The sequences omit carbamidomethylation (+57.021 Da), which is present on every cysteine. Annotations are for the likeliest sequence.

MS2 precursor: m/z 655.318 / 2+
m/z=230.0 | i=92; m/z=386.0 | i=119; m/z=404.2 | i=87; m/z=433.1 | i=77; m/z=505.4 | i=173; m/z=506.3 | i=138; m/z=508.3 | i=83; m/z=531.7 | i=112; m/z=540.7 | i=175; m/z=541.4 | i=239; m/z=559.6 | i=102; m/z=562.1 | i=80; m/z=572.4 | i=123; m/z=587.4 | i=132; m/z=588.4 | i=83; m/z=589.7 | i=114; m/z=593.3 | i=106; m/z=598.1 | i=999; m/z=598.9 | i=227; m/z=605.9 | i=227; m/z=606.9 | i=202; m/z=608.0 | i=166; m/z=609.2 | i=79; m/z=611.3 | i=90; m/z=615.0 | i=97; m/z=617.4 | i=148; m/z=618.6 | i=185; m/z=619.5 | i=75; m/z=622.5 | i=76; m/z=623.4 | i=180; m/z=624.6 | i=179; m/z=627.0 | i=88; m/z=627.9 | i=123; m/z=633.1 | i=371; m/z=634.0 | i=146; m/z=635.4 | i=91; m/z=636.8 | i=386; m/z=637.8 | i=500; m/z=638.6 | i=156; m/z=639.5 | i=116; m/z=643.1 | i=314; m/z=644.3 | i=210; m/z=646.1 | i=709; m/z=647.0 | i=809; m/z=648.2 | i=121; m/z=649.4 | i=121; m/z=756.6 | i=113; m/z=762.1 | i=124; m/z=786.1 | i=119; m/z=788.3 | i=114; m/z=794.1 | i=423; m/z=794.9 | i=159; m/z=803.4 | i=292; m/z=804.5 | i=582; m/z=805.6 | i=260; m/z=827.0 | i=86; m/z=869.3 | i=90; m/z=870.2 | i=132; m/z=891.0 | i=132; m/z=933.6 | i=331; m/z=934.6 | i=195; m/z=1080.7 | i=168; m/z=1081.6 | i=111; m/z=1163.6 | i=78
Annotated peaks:
804.5: y(7)
933.6: y(8)
1080.7: y(9)
646.1: prec-H2O++
805.6: y(7) M+1
934.6: y(8) M+1
1081.6: y(9) M+1
Possible peptides:
* KTM(+15.99)ENVESLDK: 0.85
* none of these: 0.15
Modified residues: oxidation on M3; Chemical formula: C53H92N14O22S; Backbone bonds with an ion: 3 of 10; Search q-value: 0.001; Source protein: Paired amphipathic helix protein Sin3a (Sin3a, D3ZBP2); Order not fixed by the main ion series: K1-T2, N5-K11

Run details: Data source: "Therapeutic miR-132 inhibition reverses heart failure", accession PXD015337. Organism of origin: Rattus norvegicus. Sample conditions: material: neonatal rat cardiomyocytes, membrane protein fraction. Proteolysis was carried out with trypsin. Tandem mass spectra were obtained on Orbitrap Fusion Lumos. Fragment masses are of low resolution, good to about 0.5 m/z.